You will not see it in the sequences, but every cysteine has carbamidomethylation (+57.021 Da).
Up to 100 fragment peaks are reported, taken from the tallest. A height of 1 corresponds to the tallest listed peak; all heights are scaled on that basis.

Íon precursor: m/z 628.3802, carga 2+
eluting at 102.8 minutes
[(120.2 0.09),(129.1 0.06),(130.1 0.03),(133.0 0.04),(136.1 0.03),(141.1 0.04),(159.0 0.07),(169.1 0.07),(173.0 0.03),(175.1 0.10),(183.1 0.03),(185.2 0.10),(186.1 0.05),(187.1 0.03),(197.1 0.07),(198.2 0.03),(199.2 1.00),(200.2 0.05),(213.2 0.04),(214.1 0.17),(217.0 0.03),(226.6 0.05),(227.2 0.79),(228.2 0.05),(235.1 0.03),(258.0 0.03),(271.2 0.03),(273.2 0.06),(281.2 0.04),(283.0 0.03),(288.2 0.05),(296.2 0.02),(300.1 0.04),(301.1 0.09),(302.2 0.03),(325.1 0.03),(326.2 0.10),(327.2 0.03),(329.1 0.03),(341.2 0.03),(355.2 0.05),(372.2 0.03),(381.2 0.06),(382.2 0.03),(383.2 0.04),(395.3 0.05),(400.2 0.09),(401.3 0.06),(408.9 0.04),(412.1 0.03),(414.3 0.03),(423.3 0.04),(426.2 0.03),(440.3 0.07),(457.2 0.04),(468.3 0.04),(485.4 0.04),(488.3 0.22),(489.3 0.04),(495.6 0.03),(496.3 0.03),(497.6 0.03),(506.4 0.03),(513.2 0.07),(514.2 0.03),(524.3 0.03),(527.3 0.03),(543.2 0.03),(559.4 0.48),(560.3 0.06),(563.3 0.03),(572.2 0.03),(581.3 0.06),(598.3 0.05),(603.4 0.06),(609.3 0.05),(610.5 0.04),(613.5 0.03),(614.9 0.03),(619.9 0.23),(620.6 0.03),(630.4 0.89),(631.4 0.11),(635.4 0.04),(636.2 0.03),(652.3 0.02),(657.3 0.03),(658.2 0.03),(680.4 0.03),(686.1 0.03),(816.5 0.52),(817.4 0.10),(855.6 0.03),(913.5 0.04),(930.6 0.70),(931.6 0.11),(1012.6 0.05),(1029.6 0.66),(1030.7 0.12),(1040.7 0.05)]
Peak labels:
175.1 y1+
288.2 y2+
401.3 y3+
488.3 y4+
559.4 y5+
630.4 y6+
816.5 y7+
930.6 y8+
1029.6 y9+
227.2 b2+
326.2 b3+
440.3 b4+
855.6 b8+
613.5 y6-NH3+
913.5 y8-NH3+
1012.6 y9-NH3+
423.3 b4-NH3+
609.3 b5-NH3+
680.4 b6-NH3+
199.2 a2+
400.2 y7-H2O++ or y7-NH3++
489.3 y4+ iso1
560.3 y5+ iso1
631.4 y6+ iso1
817.4 y7+ iso1
931.6 y8+ iso1
1030.7 y9+ iso1
Leading candidate: LIVNWAASILR
Estimated confidence: 99%
Modifications: none | Elemental formula: C59H98N16O14 | Theoretical neutral mass: 1254.7448 Da | Precursor error: +0.8 ppm | Intensity explained: 67% | Backbone bonds with an ion: 9 of 10 | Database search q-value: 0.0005 | Protein: Diacylglycerol kinase family protein (N4G62_06735, A0ABU5LP63) | Order taken from the database: none

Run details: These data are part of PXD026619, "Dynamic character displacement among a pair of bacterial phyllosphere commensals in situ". Species listed for the study: Rhizobium sp. Leaf68 and Sphingomonas sp. Leaf257. Proteolytic enzyme: trypsin. Recorded with HCD fragmentation (instrument: Orbitrap Fusion). Fragment m/z values are accurate only to about 0.5.